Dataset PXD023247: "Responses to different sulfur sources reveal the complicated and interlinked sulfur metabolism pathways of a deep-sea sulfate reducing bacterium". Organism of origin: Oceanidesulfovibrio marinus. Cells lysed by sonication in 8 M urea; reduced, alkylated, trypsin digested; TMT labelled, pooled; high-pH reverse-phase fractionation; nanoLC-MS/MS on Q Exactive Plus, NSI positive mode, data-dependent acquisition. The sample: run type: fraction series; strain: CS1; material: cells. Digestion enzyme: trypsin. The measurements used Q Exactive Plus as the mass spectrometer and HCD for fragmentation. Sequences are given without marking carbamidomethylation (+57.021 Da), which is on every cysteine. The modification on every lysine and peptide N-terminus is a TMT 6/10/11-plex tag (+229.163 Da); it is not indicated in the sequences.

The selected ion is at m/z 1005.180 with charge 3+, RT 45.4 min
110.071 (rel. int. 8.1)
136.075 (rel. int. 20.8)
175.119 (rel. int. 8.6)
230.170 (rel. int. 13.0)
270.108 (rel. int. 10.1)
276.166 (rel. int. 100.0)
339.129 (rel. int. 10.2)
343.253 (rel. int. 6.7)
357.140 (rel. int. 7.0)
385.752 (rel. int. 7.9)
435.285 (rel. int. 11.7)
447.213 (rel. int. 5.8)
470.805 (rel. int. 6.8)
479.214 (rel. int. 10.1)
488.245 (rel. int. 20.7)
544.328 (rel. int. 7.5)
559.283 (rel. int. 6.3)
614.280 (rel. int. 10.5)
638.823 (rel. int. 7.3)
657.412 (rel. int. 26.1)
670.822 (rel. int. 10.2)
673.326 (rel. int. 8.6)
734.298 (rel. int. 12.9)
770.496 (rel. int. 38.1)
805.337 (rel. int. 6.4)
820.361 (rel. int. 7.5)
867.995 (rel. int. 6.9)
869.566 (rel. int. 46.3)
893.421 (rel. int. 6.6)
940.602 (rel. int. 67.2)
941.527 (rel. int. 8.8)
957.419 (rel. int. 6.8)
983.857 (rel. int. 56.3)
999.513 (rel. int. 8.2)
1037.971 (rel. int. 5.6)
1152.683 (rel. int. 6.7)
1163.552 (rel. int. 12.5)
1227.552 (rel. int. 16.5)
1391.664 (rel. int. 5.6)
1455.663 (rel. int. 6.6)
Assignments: 110.071 imm. H, 136.075 imm. Y, 175.119 y1+, 230.170 cleaved tag, 270.108 internal PDG, 276.166 y2+, 343.253 b1+, 357.140 internal PDGS, 447.213 y8-CH4SO++, 479.214 y8++, 488.245 y4+, 544.328 b3+, 559.283 y5+, 614.280 y12++, 638.823 y13-CH4SO++, 657.412 b4+, 670.822 y13++, 673.326 y6+, 770.496 b5+, 820.361 y7+, 869.566 b6+, 893.421 y8-CH4SO+, 940.602 b7+, 957.419 y8+, 1152.683 b9+, 1163.552 y12-CH4SO+, 1227.552 y12+, 1391.664 y14-CH4SO+, 1455.663 y14+
Likeliest peptide: LNSIIVAPDGSYVDIGGGVHM[+15.9949]NAPDTR
Confidence: secure
Calculated mass: 3012.5178 Da
Matched intensity: 78%
Bond coverage: 17 of 26
Source protein: SufD family Fe-S cluster assembly protein (DQK91_11755, A0A6P1ZIQ2)
Protein positions: 241-267
Stretches of unproven order: N2-S3, P8-D9, G10-V13, G16-V19, P24-D25